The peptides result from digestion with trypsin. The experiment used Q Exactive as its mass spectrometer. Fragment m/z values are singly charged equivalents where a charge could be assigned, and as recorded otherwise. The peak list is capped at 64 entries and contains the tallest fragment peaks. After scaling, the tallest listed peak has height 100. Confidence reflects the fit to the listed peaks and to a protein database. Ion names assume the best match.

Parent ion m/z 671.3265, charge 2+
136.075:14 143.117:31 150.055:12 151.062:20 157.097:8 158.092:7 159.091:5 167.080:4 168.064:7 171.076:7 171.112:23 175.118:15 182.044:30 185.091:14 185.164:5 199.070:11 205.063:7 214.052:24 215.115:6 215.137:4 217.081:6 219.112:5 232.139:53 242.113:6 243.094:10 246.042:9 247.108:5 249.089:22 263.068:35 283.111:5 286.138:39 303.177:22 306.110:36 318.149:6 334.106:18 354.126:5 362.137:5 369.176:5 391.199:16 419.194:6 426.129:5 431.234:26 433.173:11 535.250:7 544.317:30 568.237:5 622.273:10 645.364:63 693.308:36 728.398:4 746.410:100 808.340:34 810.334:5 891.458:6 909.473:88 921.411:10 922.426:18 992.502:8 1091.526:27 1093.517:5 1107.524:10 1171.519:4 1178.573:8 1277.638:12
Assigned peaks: 746.410 is y7 | 909.473 is y8 | 645.364 is y6 | 232.139 is y2 | 286.138 is b3 | 263.068 is internal DM(+15.99) | 143.117 is a2 | 544.317 is y5 | 431.234 is y4 | 171.112 is b2 | 303.177 is y3 | 334.106 is internal ADM(+15.99) | 175.118 is y1 | 136.075 is immonium Y | 433.173 is b4 | 1178.573 is y11-64 | 158.092 is y1-17 | 891.458 is y8-18 | 215.115 is y2-17 | 426.129 is internal DM(+15.99)Y | 369.176 is b4-64 | 215.137 is internal TL | 728.398 is y7-18
Sequence: VADM(+15.99)YTTLQAGR
Chance of being right: 0.99
Modifications: oxidation on M4
Chemical formula: C56H92N16O20S
Precursor error: -0.7 ppm
Intensity explained: 56%
Bonds covered: 10 of 11
Precursor neutral mass: 1340.638 Da
Stretches of unproven order: V1-A2